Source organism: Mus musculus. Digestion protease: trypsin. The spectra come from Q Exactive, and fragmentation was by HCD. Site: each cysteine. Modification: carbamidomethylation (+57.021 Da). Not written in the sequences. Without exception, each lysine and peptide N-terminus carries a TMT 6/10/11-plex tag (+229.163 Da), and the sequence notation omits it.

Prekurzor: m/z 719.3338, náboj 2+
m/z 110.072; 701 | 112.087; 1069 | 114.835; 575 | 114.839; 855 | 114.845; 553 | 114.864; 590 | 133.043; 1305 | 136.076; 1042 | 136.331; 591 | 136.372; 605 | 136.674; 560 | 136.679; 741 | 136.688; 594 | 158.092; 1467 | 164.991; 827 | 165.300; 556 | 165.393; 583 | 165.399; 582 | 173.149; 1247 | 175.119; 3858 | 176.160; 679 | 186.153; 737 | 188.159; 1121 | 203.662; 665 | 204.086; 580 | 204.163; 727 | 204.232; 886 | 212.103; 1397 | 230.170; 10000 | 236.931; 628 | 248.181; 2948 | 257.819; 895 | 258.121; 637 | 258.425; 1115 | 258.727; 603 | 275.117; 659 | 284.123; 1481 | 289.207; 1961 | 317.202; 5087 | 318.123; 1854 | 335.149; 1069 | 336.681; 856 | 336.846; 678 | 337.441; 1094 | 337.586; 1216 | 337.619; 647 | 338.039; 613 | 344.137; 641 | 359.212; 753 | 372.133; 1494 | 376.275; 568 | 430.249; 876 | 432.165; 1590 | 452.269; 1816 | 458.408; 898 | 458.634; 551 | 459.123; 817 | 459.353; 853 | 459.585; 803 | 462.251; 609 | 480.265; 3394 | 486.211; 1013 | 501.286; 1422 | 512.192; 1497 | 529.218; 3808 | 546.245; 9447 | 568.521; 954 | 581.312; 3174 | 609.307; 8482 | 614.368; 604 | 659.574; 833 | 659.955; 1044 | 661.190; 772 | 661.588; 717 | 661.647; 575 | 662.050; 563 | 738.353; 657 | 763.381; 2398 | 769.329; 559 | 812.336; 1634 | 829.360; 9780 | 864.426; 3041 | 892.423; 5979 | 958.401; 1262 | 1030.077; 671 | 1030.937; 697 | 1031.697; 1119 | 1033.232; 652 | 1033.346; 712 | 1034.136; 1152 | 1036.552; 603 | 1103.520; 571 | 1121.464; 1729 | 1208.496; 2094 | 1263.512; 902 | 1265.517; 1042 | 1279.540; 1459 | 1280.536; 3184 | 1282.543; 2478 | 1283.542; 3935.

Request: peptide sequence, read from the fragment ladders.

Charge 2+ and m/z 719.3338 put the neutral mass of the precursor at 1436.653 Da.

Stepping through the y ions from the C-terminus, beginning from water plus a proton (19.018):
y1 175.119: +156.101 = R
y2 335.149: +160.030 = C(+57.02)
y4 546.245: +211.096 = a gap that could be N + P
y? 829.360: +283.115 = a gap that could be P + W
y? 958.401: +129.041 = E
y? 1121.464: +163.063 = Y
Step from the last y ion to MH+: 316.20 = S with the terminal +229.16

Reading from the N-terminal end, the b series starts at a proton (1.007):
b1 317.202: +316.195 = S with the terminal +229.16
b2 480.265: +163.063 = Y
b3 609.307: +129.042 = E
b5 763.381: +154.074 = a gap that could be G + P
b6 892.423: +129.042 = E
b8 1103.520: +211.097 = a gap that could be N + P
From: last b ion; to: whole peptide (MH+ - H2O); difference: 316.13 = a gap that could be C(+57.02) + R

Combined: SYE{154.074}E{211.097}CR. These steps give only the mass of each gap.

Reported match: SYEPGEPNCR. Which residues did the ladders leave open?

154.074 = PG (calculated 154.074)
211.097 = PN (calculated 211.096)
Whole peptide: calculated 1436.656 Da, measured 1436.653.

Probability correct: 0.99
Peak labels:
imm. R-NH3: 112.087
imm. C(cam): 133.043
imm. Y: 136.076
y1-NH3: 158.092
y1: 175.119
int PN: 212.103
intact tag: 230.170
int EPG: 284.123
a1: 289.207
b1: 317.202
y2-NH3: 318.123
y2: 335.149
int PNC: 372.133
y3-NH3: 432.165
a2: 452.269
b2-H2O: 462.251
b2: 480.265
y4-NH3: 529.218
y4: 546.245
a3: 581.312
b3: 609.307
b5: 763.381
y7-NH3: 812.336
y7: 829.360
a6: 864.426
b6: 892.423
y8: 958.401
b8: 1103.520
y9: 1121.464